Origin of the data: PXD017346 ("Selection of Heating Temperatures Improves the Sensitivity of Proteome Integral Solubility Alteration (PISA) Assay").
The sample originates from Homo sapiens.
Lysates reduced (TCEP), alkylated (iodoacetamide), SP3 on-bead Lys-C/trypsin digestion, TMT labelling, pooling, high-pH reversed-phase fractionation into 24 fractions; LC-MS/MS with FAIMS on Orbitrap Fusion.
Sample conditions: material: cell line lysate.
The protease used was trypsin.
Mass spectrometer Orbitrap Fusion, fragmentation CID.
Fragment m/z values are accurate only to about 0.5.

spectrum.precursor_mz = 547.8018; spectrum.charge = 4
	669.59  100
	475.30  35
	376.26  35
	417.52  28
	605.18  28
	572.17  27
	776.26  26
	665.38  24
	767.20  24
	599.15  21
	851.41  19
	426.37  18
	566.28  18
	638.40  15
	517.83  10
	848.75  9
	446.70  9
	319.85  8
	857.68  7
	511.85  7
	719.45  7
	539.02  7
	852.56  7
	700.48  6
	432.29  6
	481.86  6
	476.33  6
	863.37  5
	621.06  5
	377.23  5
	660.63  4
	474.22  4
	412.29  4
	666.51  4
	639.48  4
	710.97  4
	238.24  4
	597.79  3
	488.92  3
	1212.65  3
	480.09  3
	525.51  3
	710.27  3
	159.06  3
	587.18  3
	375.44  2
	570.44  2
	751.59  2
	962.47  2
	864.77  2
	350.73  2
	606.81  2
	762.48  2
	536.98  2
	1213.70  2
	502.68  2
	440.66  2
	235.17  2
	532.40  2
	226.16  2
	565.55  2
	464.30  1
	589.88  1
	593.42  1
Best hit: [TMT6plex]-AYSNWPTYPQLYVK[TMT6plex]
Confidence: near certain, 99%
Could also be: none
Modified residues: a TMT 6/10/11-plex tag on the N-terminus and a TMT 6/10/11-plex tag on K14
Calculated mass: 2187.1770 Da
Mass error: +0.5 ppm
Explained intensity: 56%
Cleavages seen: 10 of 13
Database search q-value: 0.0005
Source protein: Glutaredoxin-3 (GLRX3, O76003)
Residues: 295-308
Protein's organism: Homo sapiens
Fragment annotation: 159.06 -> immonium W; 238.24 -> y2^2+; 319.85 -> y3^2+; 376.26 -> y1; 377.23 -> y1 13C; 426.37 -> b5^2+; 464.30 -> b2; 475.30 -> y2; 476.33 -> y2 13C; 488.92 -> y6^2+; 570.44 -> y7^2+; 597.79 -> b8-18^2+; 621.06 -> y8^2+; 638.40 -> y3; 639.48 -> y3 13C; 665.38 -> b4; 666.51 -> b4 13C; 669.59 -> y9^2+; 719.45 -> b10^2+; 751.59 -> y4; 776.26 -> b11^2+; 851.41 -> b5; 852.56 -> b5 13C; 1212.65 -> b8; 1213.70 -> b8 13C